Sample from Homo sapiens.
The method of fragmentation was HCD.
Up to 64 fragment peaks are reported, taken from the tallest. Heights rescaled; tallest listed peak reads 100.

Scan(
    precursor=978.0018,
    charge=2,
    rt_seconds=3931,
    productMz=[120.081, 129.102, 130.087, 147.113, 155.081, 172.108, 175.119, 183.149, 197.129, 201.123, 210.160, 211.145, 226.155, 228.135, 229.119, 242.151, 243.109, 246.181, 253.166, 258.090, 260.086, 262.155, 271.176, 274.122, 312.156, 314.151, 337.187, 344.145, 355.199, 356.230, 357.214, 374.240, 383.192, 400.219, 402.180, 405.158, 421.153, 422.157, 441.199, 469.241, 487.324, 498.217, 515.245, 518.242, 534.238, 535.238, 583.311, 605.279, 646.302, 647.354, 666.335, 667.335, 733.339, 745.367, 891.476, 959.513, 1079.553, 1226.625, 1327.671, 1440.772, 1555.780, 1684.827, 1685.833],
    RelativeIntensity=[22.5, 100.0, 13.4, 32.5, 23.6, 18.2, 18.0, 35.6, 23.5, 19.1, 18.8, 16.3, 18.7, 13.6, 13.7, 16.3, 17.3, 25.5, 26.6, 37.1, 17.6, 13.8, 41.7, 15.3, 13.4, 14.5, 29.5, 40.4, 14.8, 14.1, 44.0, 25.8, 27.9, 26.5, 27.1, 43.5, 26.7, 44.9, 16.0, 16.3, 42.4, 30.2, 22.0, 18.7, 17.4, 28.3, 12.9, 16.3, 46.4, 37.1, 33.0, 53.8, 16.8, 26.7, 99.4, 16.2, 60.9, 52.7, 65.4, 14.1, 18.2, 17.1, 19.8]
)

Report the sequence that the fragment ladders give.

The precursor ion at m/z 978.0018 carries charge 2+, so its neutral mass is 1953.989 Da.

y ions in order from the C-terminus, measured from water plus a proton (19.018):
y1 147.113: +128.095 = K
y2 246.181: +99.068 = V
y3 374.240: +128.059 = Q
y4 487.324: +113.084 = L/I
y5 647.354: +160.030 = C(+57.02)
y7 891.476: +244.122 = a gap consistent with F + P, or L/I + M
y9 1079.553: +188.077 = a gap consistent with G + M, or S + T
y10 1226.625: +147.072 = F
y11 1327.671: +101.046 = T
y13 1555.780: +228.109 = a gap consistent with D + L/I, or E + V, or M + P
y14 1684.827: +129.047 = E
Step from the last y ion to MH+: 270.17 = an unresolved gap

Reading from the N-terminal end, the b series starts at a proton (1.007):
b1 172.108: +171.101 = K with the terminal +43.01
b2 271.176: +99.068 = V
b3 400.219: +129.043 = E
b4 515.245: +115.026 = D

From b 515.245, y 1327.671 and the neutral mass: 113.09 = L/I

That gives (carb)-KVEDLTF[188.077][244.122]C(cam)LQVK; these steps do not settle the rest. Leu and Ile weigh the same, so both are written L.

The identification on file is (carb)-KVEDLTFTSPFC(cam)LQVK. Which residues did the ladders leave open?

188.077: TS, 188.080 by calculation
244.122: PF, 244.121 by calculation
Peptide mass: 1953.987 Da (calculated).

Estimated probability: 99%
Peaks accounted for: y_1 147.113, y_2 246.181, y_3 374.240, y_4 487.324, y_5 647.354, y_7 891.476, y_9 1079.553, y_10 1226.625, y_11 1327.671, y_13 1555.780, y_14 1684.827, b_1 172.108, b_2 271.176, b_3 400.219, b_4 515.245, y_1-H2O 129.102, y_1-NH3 130.087, y_3-H2O 356.230, y_3-NH3 357.214, b_2-H2O 253.166, b_3-NH3 383.192, b_4-NH3 498.217, int VE-CO 201.123, int QV 228.135, int VE 229.119, int LQ 242.151, int C(cam)L 274.122, int VED 344.145, int C(cam)LQ 402.180, int PFC(cam) 405.158, int PFC(cam)L 518.242, int PFC(cam)LQ 646.302, int PFC(cam)LQV 745.367, imm. F 120.081, y_14 M+1 1685.833